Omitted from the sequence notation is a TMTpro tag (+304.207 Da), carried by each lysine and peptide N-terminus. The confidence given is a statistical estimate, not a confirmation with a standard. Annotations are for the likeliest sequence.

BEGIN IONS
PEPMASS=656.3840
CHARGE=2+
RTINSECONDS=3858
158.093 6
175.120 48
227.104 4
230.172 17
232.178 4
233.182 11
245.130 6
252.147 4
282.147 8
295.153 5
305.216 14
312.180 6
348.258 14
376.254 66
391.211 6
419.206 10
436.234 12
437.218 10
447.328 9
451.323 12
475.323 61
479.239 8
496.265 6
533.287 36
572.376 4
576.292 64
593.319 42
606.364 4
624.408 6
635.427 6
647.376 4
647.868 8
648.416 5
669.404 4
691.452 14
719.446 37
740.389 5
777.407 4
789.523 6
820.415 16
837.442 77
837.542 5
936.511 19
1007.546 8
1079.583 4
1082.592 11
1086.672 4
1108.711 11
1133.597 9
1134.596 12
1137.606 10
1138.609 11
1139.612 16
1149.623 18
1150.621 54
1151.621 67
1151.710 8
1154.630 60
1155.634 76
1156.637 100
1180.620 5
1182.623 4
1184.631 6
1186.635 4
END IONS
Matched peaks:
175.120,y1
312.180,y2
496.265,y4
593.319,y5
740.389,y6
837.442,y7
936.511,y8
376.254,b1
475.323,b2
572.376,b3
719.446,b4
158.093,y1-NH3
295.153,y2-NH3
479.239,y4-NH3
576.292,y5-NH3
820.415,y7-NH3
348.258,a1
447.328,a2
691.452,a4
647.376,prec-H2O++
647.868,prec-NH3++
245.130,int PF
282.147,int PPS
419.206,int PPSH
305.216,whole tag
Putative IDs:
- AVPFPPSHR, probability 99%
PTMs: only the fixed ones
Molecular formula: C55[13C]7H95N15[15N]2O14
Theoretical neutral mass: 1310.7420 Da
Share of listed intensity explained: 46%
Bond coverage: 7 of 8
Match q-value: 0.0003
Observed mass: 1310.753 Da

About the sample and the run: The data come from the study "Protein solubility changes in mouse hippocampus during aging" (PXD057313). The origin of the sample is Mus musculus. The sample: run type: fraction series; material: hippocampus; fraction: 1. Protein digestion was performed with trypsin. Precursors were fragmented using HCD; instrument: Orbitrap Exploris 480.